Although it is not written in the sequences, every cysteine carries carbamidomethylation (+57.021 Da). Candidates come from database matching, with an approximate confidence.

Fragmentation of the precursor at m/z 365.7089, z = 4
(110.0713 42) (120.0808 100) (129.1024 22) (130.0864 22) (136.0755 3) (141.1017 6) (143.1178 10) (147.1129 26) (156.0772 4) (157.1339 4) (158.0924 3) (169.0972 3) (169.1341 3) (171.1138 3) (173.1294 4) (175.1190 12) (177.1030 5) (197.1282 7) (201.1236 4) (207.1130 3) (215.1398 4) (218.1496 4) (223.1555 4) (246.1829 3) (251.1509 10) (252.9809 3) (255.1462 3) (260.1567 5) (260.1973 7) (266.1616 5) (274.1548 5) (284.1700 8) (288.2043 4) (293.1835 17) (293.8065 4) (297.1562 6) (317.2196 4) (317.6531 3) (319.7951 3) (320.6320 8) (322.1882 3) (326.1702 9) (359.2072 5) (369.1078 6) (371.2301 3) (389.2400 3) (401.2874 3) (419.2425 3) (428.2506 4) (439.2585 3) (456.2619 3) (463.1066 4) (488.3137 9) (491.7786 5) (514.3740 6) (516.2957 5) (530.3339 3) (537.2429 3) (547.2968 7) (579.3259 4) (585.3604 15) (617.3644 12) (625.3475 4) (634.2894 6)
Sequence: PAQLHIGFQALHK
Confidence: very high
Modified residues: none
Elemental formula: C68H106N20O16
Precursor mass error: -2.1 ppm
Backbone bonds with an ion: 6 of 12
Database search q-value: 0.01
Source protein: Ubiquitin-like modifier-activating enzyme 1 (UBA1, Q29504)
Precursor neutral mass: 1458.806 Da
Residues the ladder does not order: P1-A2, L4-H5, I6-G7, F8-L11
Matched peaks: 120.0808 = imm F | 110.0713 = imm H | 147.1129 = y1 | 130.0864 = y1-17 | 129.1024 = y1-18 | 251.1509 = int LH | 143.1178 = int IG-28 | 284.1700 = y2 | 547.2968 = b5 | 297.1562 = b3 | 141.1017 = a2 | 274.1548 = b5(2+) | 266.1616 = y2-18 | 359.2072 = b7(2+) | 223.1555 = int LH-28 | 579.3259 = y5-17 | 171.1138 = int IG | 322.1882 = int ALH | 169.0972 = b2

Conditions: Sample from Oryctolagus cuniculus. Conditions of this sample: material: brain-derived extracellular vesicles. Protease used: trypsin. The instrument was Orbitrap Exploris 240.